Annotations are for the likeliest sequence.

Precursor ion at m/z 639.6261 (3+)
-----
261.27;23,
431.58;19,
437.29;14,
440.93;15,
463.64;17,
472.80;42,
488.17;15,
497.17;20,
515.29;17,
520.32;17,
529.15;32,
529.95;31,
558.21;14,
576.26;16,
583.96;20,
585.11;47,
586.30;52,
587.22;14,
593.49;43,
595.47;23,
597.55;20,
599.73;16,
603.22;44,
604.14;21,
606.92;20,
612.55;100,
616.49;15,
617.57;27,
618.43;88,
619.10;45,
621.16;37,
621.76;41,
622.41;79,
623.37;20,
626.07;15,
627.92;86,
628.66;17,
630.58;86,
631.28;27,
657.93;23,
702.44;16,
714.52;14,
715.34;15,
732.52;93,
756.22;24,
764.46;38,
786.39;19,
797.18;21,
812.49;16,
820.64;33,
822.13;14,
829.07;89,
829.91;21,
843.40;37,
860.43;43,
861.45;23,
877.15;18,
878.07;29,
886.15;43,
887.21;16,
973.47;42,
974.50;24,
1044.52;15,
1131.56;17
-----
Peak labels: y2 +NK at 261.27 | y5 +NVE at 603.22 | y6 +E at 732.52 | y7 +Q at 860.43 | y8 +L at 973.47 | y9 +A at 1044.52 | y10 +S at 1131.56 | b6 at 786.39 | b7++ +S at 437.29 | b8++ +A at 472.80 | b9++ +L at 529.15 | b10++ +Q at 593.49 | b11++ +E at 657.93 | b13++ +NV at 764.46 | b14++ +E at 829.07 | b15++ +N at 886.15 | b5-H2O at 631.28 | b8-H2O++ at 463.64 | b9-H2O++ at 520.32 | y5 13C at 604.14 | y7 13C at 861.45 | y8 13C at 974.50
Possible sequences:
- M(+15.99)EEKDHSALQENVENK | very high, 99%
PTMs: oxidation on M1; Formula: C77H125N23O32S; Mass error: -0.9 ppm; Backbone bonds with an ion: 9 of 15; Neutral mass: 1915.856 Da; Order not shown by the fragments: M1-H6, N12-V13

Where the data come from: The study's record names Bathymodiolus thermophilus and Bathymodiolus azoricus. The peptides result from digestion with trypsin. MS2 resolution: low (0.5 m/z tolerance).